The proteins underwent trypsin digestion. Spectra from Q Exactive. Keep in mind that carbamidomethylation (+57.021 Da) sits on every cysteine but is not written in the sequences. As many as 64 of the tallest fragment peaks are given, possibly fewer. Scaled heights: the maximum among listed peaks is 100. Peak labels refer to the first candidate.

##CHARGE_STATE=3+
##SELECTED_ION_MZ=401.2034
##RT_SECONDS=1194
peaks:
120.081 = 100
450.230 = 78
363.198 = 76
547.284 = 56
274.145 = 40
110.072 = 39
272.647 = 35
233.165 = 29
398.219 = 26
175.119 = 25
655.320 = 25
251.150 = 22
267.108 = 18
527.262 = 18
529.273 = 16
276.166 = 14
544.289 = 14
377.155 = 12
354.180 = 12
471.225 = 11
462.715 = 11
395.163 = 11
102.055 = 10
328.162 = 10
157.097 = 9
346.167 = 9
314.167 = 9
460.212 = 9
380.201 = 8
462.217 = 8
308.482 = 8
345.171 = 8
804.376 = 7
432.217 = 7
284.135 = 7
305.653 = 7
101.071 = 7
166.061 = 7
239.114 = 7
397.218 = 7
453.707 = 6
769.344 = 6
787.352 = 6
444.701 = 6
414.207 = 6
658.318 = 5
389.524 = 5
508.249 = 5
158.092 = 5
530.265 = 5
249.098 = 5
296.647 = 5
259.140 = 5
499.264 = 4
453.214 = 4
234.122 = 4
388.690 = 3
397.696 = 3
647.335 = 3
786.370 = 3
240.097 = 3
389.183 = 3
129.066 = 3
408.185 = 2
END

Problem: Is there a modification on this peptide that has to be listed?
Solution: No, none.

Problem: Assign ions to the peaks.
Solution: {"y1": 175.119, "y2": 276.166, "y3": 363.198, "y4": 450.230, "y5": 547.284, "y5^2": 274.145, "y8^2": 471.225, "b3": 398.219, "b4": 527.262, "b5": 655.320, "b5^2": 328.162, "y1-NH3": 158.092, "y2-NH3": 259.140, "y4-H2O": 432.217, "y5-H2O": 529.273, "y6-NH3": 658.318, "y7-H2O": 786.370, "y7-NH3": 787.352, "y8-H2O^2": 462.217, "y8-NH3^2": 462.715, "a2": 233.165, "a4": 499.264, "int(HE-CO)": 239.114, "int(HE-H2O)": 249.098, "int(IH)": 251.150, "int(HE)": 267.108, "int(IHEQ)": 508.249, "imm(Q)": 101.071, "imm(E)": 102.055, "imm(H)": 110.072, "imm(F)": 120.081}

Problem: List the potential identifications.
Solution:
1. FIHEQPSSTR - almost certain, 99%

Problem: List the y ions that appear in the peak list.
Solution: y1, y2, y3, y4, y5 and y8.